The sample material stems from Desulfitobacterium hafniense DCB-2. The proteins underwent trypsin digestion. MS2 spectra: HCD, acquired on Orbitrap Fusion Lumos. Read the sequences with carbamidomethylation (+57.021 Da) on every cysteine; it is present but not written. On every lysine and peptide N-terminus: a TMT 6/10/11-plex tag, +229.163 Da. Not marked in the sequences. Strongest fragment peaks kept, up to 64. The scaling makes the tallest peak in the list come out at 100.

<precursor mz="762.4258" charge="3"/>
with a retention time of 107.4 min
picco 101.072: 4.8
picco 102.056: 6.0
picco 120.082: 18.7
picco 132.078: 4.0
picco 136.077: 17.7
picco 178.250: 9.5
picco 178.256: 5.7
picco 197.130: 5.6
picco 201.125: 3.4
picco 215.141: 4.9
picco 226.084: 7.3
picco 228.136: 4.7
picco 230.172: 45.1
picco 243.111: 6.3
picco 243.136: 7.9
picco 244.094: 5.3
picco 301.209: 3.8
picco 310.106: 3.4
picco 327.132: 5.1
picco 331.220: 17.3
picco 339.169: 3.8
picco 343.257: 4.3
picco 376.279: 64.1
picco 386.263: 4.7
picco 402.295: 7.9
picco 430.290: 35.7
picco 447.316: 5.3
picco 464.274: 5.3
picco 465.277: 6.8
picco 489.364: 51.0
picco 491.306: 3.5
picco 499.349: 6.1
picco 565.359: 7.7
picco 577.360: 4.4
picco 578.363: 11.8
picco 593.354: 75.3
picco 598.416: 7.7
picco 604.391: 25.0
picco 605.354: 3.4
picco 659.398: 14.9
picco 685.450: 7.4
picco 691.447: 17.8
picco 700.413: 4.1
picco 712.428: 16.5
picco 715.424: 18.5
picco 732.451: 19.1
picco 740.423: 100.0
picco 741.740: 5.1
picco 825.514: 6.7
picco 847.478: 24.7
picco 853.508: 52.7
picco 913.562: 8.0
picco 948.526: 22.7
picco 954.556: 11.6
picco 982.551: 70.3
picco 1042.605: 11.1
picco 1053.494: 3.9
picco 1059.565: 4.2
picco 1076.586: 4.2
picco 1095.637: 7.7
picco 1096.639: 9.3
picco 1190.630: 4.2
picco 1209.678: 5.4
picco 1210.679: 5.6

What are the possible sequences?
TVYFLELNQTDQDLK
Confidence in the match: almost certain

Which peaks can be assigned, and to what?
b4 740.423
b3 593.354
b6 982.551
y1 376.279
b5 853.508
y2 489.364
cleaved tag 230.172
b2 430.290
y3 604.391
y5 847.478
y6 948.526
y4 732.451
immonium F 120.082
y4-NH3 715.424
immonium Y 136.077
b1 331.220
a4 712.428
a6 954.556
b7 M+1 1096.639
a2 402.295
int LE 243.136
b7 1095.637
a3 565.359
a5 825.514
int NQ 243.111
immonium E 102.056
b8 M+1 1210.679
b8 1209.678
int DQ 244.094
int LE-CO 215.141
immonium Q 101.072
int LN 228.136
y7-NH3 1059.565
y8 1190.630
y7 1076.586

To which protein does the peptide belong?
VanW family protein (Dhaf_3060, B8G022), residues 73 to 87.

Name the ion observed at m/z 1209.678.
That's b8 at m/z 1209.678, in other words the first 8 residues (TVYFLELN), charge 1+.